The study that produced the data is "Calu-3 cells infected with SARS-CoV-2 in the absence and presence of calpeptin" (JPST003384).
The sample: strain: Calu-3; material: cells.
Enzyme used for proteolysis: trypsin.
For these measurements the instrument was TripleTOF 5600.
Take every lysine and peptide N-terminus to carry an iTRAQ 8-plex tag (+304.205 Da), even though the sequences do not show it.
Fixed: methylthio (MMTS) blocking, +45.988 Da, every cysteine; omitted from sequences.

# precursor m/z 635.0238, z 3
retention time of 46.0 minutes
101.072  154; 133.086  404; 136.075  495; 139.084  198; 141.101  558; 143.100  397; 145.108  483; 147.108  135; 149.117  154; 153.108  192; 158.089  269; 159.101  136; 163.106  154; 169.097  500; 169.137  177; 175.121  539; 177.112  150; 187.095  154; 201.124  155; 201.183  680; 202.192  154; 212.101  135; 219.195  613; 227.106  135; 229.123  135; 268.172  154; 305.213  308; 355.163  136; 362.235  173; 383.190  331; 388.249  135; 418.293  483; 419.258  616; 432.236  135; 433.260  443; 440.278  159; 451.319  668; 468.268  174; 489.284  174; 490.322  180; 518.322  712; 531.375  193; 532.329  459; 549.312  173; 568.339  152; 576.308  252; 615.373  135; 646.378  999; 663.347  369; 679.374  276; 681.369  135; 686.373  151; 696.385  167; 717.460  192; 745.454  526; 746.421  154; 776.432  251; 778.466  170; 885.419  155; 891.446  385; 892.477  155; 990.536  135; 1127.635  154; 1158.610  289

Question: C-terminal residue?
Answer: Arginine (R)

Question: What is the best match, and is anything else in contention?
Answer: GGVQVPAVDISSSLGGR [99%]

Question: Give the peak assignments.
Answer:
m/z 646.378: b4
m/z 518.322: b3
m/z 419.258: b2
m/z 175.121: y1
m/z 745.454: b5
m/z 891.446: y9
m/z 663.347: y7
m/z 305.213: tag ion
m/z 1158.610: y12
m/z 158.089: y1-NH3
m/z 576.308: y6
m/z 776.432: y8
m/z 717.460: a5
m/z 490.322: a3
m/z 489.284: y5
m/z 362.235: b1
m/z 101.072: imm. Q
m/z 1127.635: b9
m/z 990.536: y10

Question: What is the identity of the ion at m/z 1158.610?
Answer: The identity of the m/z 1158.610 peak is y12: the last 12 residues (PAVDISSSLGGR), charge 1+.

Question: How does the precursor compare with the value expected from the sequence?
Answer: The calculated m/z comes out at 635.0232, for an error of +1.0 ppm.

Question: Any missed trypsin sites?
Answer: Missed sites: 0.